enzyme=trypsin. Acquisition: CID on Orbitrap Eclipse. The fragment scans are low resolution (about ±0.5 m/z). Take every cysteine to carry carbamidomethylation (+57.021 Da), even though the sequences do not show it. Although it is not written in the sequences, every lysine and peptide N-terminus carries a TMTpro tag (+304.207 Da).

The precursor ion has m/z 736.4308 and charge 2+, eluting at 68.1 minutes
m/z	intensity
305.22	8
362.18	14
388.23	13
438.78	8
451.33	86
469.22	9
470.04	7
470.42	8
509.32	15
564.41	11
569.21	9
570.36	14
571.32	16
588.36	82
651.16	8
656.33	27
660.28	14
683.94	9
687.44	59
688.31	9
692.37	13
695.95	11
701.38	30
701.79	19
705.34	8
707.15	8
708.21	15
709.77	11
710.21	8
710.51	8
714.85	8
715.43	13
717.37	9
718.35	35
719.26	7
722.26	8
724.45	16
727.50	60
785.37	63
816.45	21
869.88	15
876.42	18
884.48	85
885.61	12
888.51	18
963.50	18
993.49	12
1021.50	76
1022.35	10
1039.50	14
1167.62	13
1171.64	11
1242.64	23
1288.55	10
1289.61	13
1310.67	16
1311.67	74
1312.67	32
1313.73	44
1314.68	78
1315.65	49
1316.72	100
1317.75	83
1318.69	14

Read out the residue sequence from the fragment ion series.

For precursor m/z 736.4308 and charge 2+: neutral mass 1470.847 Da.

From a start of water plus a proton (19.018), the y ions read from the C-terminal end:
y1 451.33: +432.31 = K(+304.21)
y2 588.36: +137.03 = H
y3 687.44: +99.08 = V
y4 816.45: +129.01 = E
y5 963.50: +147.05 = F
Remaining mass between the last y ion and MH+: 508.35 = maybe F + G, or G + M(+15.99), after taking off the terminal +304.21; order not shown

For the b series, read from the N-terminus and start from a proton (1.007):
b1 362.18: +361.17 = G with the terminal +304.21
b2 509.32: +147.14 = F
b3 656.33: +147.01 = F
b4 785.37: +129.04 = E
b5 884.48: +99.11 = V
b6 1021.50: +137.02 = H
(MH+ - H2O) less the final b ion: 432.34 = K(+304.21)

So the match is GFFEVHK, and its mass works out to 1470.848 Da.

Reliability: 0.99
Interpreted peaks: y1 = 451.33, y2 = 588.36, y3 = 687.44, y4 = 816.45, y5 = 963.50, b1 = 362.18, b2 = 509.32, b3 = 656.33, b4 = 785.37, b5 = 884.48, b6 = 1021.50, y2-H2O = 570.36, y2-NH3 = 571.32, a6 = 993.49, precursor-H2O^2+ = 727.50, y3 M+1 = 688.31, b5 M+1 = 885.61, b6 M+1 = 1022.35